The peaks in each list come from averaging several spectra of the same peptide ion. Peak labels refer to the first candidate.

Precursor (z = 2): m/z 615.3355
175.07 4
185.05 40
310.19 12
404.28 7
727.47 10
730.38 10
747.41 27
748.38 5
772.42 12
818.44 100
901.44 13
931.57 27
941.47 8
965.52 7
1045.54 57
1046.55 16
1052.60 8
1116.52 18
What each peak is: 185.05 [b2]; 310.19 [y5²⁺]; 404.28 [y3]; 730.38 [y6-NH3]; 747.41 [y6]; 748.38 [y6 isotope]; 818.44 [y7]; 931.57 [y8]; 1045.54 [y9]; 1046.55 [y9 isotope]
Likeliest peptide: AINIAQNTAWK (confidence 99%)
Chemical formula: C55H88N16O16; Calculated mass: 1228.6564 Da; Matched intensity: 79%; Backbone bonds with an ion: 6 of 10; Residues whose order the peaks leave open: A1-I2, N7-T8, A9-K11

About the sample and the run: Material from Escherichia coli was analysed. Fragmentation: HCD. Fragments were measured at unit resolution, so match them within 0.5 m/z.